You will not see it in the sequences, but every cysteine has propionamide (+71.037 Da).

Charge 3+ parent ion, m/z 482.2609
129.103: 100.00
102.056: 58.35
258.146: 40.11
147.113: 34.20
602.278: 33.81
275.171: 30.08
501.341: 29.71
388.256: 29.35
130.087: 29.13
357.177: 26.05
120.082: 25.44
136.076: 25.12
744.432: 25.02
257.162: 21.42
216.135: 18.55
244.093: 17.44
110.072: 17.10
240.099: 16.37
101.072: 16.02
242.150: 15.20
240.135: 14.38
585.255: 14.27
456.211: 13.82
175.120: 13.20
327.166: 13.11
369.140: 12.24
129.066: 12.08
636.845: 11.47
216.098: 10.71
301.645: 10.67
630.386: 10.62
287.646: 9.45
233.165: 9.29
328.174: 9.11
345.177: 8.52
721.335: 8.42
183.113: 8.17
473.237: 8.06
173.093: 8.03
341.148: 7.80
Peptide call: SKEQEVNELLQK [0.99]
PTMs: none; Elemental formula: C61H105N17O23; Mass error: +2.7 ppm; Backbone bonds with an ion: 10 of 11; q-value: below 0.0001; Source protein: Ankycorbin (RAI14, Q9P0K7); Residues: 844-855; Measured neutral mass: 1443.761 Da
What each peak is: 147.113 = y1, 275.171 = y2, 388.256 = y3, 501.341 = y4, 630.386 = y5, 744.432 = y6, 216.135 = b2, 345.177 = b3, 173.093 = b3++, 473.237 = b4, 602.278 = b5, 301.645 = b5++, 129.103 = y1-H2O, 130.087 = y1-NH3, 257.162 = y2-H2O, 258.146 = y2-NH3, 327.166 = b3-H2O, 456.211 = b4-NH3, 585.255 = b5-NH3, 216.098 = internal-NE-CO, 242.150 = internal-LQ, 244.093 = internal-NE, 357.177 = internal-QEV, 101.072 = immonium Q, 102.056 = immonium E

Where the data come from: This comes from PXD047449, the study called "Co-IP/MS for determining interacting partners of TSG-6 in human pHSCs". The sample derives from Homo sapiens. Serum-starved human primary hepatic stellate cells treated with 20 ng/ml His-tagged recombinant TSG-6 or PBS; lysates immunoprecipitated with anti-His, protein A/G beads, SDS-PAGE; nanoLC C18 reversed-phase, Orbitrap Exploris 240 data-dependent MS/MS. Recorded for this sample: material: primary hepatic stellate cells; treatment: vehicle (PBS); time: 1 h; extract: anti-His tag co-immunoprecipitation. For digestion, trypsin was used. Fragmentation mode: HCD.